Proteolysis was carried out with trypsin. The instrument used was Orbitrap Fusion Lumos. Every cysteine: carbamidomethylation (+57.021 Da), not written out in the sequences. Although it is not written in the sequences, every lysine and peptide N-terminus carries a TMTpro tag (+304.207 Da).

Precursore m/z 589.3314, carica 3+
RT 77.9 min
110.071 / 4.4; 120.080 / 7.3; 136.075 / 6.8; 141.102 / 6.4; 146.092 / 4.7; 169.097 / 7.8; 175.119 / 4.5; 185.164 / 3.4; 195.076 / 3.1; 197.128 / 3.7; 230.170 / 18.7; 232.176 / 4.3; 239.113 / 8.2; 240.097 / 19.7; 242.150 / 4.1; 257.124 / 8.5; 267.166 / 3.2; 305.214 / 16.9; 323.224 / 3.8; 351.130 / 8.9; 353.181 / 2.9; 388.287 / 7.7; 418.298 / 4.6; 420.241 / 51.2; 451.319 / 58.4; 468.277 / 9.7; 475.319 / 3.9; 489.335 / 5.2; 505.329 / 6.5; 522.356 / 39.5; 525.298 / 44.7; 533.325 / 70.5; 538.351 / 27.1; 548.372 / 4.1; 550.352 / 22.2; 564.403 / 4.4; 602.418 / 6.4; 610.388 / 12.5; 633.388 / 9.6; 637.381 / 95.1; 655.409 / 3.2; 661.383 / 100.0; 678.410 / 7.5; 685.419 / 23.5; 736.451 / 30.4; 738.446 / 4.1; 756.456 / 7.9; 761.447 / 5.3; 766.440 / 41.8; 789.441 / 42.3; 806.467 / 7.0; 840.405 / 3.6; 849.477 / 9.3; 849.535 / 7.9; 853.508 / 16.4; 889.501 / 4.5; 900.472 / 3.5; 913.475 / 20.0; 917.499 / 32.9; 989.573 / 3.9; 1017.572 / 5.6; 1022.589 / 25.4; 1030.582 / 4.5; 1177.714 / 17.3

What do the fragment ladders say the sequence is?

Precursor m/z 589.3314 at 3+ works out to 1764.972 Da neutral mass.

y-ion series, C-terminus onward, starting at 19.018 (water plus a proton):
y1 451.319: +432.301 = K(+304.21)
y2 538.351: +87.032 = S
y3 685.419: +147.068 = F
y4 756.456: +71.037 = A
y5 853.508: +97.052 = P
MH+ - last y ion: 912.47 = a gap, not read here

b-ion series, N-terminus onward, starting at 1.007 (a proton):
b1 468.277: +467.270 = Y with the terminal +304.21
b2 525.298: +57.021 = G
b4 766.440: +241.142 = a gap that fits L/I + Q (order open)
b5 913.475: +147.035 = M(+15.99)

Sequence with mass gaps: YG(241.142 Da)M(ox)PAFSK.

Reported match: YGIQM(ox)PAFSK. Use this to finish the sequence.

241.142 Da is IQ, whose residues add up to 241.143.
The peptide's calculated mass is 1764.973 Da.

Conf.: 99%
Explained peaks:
m/z 451.319: y1+
m/z 538.351: y2+
m/z 685.419: y3+
m/z 756.456: y4+
m/z 853.508: y5+
m/z 468.277: b1+
m/z 525.298: b2+
m/z 766.440: b4+
m/z 913.475: b5+
m/z 738.446: y4-H2O+
m/z 849.477: b5-CH4SO+
m/z 1017.572: b7-CH4SO+
m/z 610.388: a3+
m/z 120.080: imm. F
m/z 136.075: imm. Y
m/z 305.214: whole tag